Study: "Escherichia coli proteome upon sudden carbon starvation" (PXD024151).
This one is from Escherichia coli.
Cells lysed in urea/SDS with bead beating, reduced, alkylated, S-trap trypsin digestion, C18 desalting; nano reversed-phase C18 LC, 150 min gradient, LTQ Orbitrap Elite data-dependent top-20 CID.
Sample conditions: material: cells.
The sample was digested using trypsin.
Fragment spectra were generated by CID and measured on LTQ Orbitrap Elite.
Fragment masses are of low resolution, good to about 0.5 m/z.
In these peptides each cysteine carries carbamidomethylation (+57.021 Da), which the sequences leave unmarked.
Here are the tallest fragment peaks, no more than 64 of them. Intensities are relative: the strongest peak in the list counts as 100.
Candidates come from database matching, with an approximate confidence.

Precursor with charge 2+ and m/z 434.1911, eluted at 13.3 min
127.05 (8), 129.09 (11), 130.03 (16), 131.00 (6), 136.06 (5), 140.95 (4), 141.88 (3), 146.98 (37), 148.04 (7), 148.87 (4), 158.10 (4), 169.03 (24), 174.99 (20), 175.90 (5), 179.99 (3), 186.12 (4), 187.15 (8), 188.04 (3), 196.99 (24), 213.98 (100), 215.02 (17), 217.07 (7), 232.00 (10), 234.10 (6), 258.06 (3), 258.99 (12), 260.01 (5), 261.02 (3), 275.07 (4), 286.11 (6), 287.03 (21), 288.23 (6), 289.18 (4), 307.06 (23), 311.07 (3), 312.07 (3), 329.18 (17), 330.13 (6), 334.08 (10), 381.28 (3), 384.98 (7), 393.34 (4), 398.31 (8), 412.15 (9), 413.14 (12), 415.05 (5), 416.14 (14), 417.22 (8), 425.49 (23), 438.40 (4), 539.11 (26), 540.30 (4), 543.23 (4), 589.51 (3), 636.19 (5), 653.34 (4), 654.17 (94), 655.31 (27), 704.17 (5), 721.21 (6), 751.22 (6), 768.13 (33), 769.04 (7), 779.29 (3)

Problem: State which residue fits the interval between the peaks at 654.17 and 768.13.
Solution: With a residue mass of 114.04, asparagine (N) matches the gap of 113.96.

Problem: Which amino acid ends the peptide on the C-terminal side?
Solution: Lysine, written K.

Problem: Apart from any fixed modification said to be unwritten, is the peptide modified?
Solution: No, nothing to report.

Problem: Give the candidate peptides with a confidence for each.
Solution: VNDTMCK [0.99]

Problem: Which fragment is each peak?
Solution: y1-H2O = 129.09, y1-NH3 = 130.03, y1 = 146.98, a2 = 186.12, b2-NH3 = 196.99, b2 = 213.98, y2 = 307.06, b3-H2O = 311.07, b3 = 329.18, b4-H2O = 412.15, b4-NH3 = 413.14, y4 = 539.11, y4 iso1 = 540.30, y5-H2O = 636.19, y5 = 654.17, y5 iso1 = 655.31, b6-NH3 = 704.17, b6 = 721.21, y6-NH3 = 751.22, y6 = 768.13, y6 iso1 = 769.04

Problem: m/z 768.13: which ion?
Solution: Assignment for m/z 768.13: y6, i.e. the last 6 residues (NDTMCK), charge 1+.

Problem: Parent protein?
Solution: PTS system N-acetylglucosamine-specific EIICBA component (nagE, P09323), residues 426 to 432.

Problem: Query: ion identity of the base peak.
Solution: The signal at m/z 213.98 is annotated b2: the first 2 residues (VN), charge 1+.

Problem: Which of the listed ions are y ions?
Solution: y1, y2, y4, y5 and y6.